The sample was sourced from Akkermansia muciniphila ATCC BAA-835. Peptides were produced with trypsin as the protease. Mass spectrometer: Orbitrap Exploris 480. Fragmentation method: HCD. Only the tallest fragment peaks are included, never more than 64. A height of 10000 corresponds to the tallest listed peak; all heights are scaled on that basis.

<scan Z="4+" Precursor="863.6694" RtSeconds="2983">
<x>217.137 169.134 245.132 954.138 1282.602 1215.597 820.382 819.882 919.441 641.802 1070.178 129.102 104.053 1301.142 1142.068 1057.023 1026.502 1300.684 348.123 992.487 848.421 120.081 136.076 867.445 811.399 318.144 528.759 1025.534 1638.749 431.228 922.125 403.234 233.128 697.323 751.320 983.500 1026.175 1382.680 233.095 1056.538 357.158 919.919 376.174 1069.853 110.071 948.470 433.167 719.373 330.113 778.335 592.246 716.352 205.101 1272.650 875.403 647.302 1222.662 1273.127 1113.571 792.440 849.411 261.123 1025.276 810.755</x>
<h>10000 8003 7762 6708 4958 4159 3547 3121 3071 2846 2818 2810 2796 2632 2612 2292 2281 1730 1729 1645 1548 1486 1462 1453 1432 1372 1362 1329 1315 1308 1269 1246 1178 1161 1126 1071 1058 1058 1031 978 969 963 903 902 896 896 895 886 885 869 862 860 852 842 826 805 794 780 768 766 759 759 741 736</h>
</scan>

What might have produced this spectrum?
LMMTDPYGIFGIFKAQPMQPEHAEWLAACR
Confidence: 99%
Lower-ranked matches: none found

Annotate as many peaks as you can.
104.05 imm. M, 110.07 imm. H, 120.08 imm. F, 136.08 imm. Y, 205.10 internal MT-28, 217.14 a2, 233.10 internal MT, 233.13 internal PY-28, 245.13 b2, 261.12 internal PY, 318.14 internal PYG, 330.11 internal MTD-18, 348.12 internal MTD, 357.16 internal QPM, 376.17 b3, 431.23 internal PYGI, 528.76 y9^2, 592.25 b5, 641.80 y11^2, 697.32 y12-17^2, 719.37 y6, 819.88 y14^2, 820.38 y14^2 iso1, 848.42 y7, 867.45 y23^3, 875.40 y15-17^2, 919.44 y8, 954.14 y25^3, 992.49 y26^3, 1026.18 y27^3, 1026.50 y27^3 iso1, 1057.02 y18^2, 1069.85 y28^3, 1070.18 y28^3 iso1, 1113.57 y19^2, 1142.07 y20^2, 1215.60 y21^2, 1282.60 y11, 1638.75 y14

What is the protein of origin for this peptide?
Sel1 domain protein repeat-containing protein (Amuc_2163, B2UPU2), residues 111 to 140.

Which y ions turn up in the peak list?
y6, y7, y8, y9, y11, y14, y18, y19, y20, y21, y23, y25, y26, y27 and y28.